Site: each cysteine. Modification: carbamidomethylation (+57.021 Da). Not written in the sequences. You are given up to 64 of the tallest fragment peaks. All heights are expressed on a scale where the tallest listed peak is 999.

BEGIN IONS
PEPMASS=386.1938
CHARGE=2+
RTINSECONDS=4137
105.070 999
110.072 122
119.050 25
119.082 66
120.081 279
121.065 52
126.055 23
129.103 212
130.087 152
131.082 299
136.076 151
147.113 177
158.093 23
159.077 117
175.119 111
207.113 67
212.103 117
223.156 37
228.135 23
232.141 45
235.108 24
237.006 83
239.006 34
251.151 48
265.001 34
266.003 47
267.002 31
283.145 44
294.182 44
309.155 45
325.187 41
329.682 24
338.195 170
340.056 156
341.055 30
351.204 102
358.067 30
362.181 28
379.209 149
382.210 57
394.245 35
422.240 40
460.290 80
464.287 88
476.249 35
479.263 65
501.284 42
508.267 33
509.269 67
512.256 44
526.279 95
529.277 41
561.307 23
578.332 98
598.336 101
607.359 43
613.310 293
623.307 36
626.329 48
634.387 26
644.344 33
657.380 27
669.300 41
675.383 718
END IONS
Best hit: ASSFGFR 30% / SASFGFR 30% / SASFFGR 5%
More than one peptide fits the precursor and some of the fragments.
Measured neutral mass: 770.373 Da
Assignments (top candidate):
y1+	175.12
y3+	379.21
y4+	526.28
y5+	613.31
b2+	159.08
y1-NH3+	158.09
y3-NH3+	362.18
y4-H2O+	508.27
a2+	131.08
immonium F	120.08

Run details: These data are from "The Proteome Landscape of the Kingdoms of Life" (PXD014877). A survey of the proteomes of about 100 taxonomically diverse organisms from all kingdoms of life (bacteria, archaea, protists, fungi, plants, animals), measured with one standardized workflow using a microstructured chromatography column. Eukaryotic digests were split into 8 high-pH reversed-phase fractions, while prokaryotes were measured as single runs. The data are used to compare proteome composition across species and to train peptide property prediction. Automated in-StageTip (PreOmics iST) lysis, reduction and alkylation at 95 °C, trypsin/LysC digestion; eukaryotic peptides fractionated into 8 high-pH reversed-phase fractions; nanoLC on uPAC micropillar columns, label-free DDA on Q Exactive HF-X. Sample details: organism: Gallus gallus; fraction: high-pH fraction 7. Cleavage enzyme: trypsin. Precursor fragmentation: HCD.